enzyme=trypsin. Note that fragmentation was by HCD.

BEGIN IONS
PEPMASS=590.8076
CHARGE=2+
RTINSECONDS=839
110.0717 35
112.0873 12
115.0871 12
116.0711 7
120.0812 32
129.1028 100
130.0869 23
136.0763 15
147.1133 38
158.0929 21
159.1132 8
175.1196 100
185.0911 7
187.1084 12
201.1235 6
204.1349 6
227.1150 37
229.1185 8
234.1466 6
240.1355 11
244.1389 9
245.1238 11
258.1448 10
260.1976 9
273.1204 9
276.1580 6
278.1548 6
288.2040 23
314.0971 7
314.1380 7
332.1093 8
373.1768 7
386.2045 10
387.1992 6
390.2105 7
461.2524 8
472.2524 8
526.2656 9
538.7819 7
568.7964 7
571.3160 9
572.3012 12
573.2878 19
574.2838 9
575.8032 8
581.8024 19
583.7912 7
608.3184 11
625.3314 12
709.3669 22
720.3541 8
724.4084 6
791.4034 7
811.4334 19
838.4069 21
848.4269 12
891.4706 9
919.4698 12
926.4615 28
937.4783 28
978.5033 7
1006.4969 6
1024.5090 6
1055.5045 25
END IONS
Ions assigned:
| m/z | ion |
|---|---|
| 175.1196 | y1 |
| 390.2105 | y4 |
| 461.2524 | y5 |
| 608.3184 | y6 |
| 709.3669 | y7 |
| 838.4069 | y8 |
| 937.4783 | y9 |
| 244.1389 | b2 |
| 472.2524 | b4 |
| 573.2878 | b5 |
| 720.3541 | b6 |
| 791.4034 | b7 |
| 848.4269 | b8 |
| 919.4698 | b9 |
| 1006.4969 | b10 |
| 158.0929 | y1-17 |
| 245.1238 | y2-17 |
| 373.1768 | y4-17 |
| 538.7819 | y10-17^2 |
| 227.1150 | b2-17 |
| 387.1992 | b7-18^2 |
| 891.4706 | a9 |
| 978.5033 | a10 |
| 581.8024 | p-18^2 |
| 201.1235 | int VE-28 |
| 229.1185 | int VE |
| 112.0873 | R-17 immonium |
| 120.0812 | F immonium |
Peptide: SRVETFAGASR
Assignment confidence: 99%
PTMs: none
Error: +0.9 ppm
Explained intensity: 46%
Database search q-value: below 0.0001
Residues whose order the peaks leave open: S1-R2